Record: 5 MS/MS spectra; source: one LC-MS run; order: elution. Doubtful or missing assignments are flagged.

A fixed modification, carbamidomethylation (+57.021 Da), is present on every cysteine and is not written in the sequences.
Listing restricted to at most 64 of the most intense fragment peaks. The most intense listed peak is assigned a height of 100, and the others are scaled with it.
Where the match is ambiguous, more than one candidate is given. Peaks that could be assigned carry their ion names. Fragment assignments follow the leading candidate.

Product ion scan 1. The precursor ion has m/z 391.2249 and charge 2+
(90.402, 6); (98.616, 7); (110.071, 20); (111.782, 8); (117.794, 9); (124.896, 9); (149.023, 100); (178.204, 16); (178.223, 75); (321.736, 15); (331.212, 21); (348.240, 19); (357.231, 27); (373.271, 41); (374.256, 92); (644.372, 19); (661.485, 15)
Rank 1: none found
Precursor neutral mass: 780.435 Da

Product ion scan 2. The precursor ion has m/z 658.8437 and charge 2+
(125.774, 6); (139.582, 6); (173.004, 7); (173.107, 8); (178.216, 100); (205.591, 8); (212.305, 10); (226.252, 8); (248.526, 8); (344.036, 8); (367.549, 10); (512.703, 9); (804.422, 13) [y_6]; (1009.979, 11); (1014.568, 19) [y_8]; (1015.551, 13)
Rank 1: SSQPLASK[+114.0429]QEK, 50% / SSQPLASKQEK[+114.0429], 10%
Precursor neutral mass: 1315.673 Da

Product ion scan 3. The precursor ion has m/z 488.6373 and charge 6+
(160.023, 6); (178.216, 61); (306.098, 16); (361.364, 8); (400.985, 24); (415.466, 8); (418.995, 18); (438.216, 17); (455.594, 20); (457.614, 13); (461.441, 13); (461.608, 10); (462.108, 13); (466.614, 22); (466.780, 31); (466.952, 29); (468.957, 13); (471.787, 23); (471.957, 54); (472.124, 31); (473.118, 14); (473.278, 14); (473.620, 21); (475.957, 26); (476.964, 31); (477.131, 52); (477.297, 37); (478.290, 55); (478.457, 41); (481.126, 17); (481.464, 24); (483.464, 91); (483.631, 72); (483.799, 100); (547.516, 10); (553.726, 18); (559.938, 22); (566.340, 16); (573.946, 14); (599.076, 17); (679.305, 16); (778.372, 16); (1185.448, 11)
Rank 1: no reliable match
Precursor neutral mass: 2925.780 Da

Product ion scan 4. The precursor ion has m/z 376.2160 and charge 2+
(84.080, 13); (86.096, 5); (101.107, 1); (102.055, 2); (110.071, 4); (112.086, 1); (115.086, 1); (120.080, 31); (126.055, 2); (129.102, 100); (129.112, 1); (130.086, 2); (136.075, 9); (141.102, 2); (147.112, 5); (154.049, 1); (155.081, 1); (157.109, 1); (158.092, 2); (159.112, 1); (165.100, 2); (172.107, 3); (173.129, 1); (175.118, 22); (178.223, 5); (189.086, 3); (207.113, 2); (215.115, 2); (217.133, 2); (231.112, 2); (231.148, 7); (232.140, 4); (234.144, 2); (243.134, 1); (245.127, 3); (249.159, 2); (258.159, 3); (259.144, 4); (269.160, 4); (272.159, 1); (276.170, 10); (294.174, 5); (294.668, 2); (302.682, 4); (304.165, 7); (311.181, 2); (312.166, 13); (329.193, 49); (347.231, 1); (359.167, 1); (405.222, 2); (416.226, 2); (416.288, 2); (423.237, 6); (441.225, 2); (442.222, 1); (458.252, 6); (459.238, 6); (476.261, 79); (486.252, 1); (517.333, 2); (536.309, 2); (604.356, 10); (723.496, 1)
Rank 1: unidentified
Precursor neutral mass: 750.417 Da

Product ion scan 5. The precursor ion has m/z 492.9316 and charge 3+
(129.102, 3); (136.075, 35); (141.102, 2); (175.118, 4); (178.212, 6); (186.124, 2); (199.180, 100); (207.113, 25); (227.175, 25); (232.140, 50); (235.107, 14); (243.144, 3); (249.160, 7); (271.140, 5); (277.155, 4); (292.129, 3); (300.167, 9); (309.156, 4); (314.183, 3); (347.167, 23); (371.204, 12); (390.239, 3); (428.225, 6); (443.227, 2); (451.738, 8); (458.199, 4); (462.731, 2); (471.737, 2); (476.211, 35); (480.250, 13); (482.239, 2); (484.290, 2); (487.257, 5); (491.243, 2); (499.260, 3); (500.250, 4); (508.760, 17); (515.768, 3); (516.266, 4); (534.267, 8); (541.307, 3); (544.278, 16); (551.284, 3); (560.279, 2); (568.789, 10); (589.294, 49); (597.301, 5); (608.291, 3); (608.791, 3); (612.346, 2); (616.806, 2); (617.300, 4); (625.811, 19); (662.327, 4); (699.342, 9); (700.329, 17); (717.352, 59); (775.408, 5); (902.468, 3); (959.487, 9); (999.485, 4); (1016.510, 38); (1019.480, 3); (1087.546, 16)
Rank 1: no peptide assigned
Precursor neutral mass: 1475.773 Da

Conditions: Sample origin: Homo sapiens. Conditions of this sample: strain: HEK293T; material: cells; genotype: mysterin ATPase mutant (K2426A/K2775A) overexpression; extract: K-ε-GG ubiquitin remnant peptide enrichment. Digestion enzyme: trypsin. Acquisition details: instrument Orbitrap Fusion Lumos, fragmentation HCD.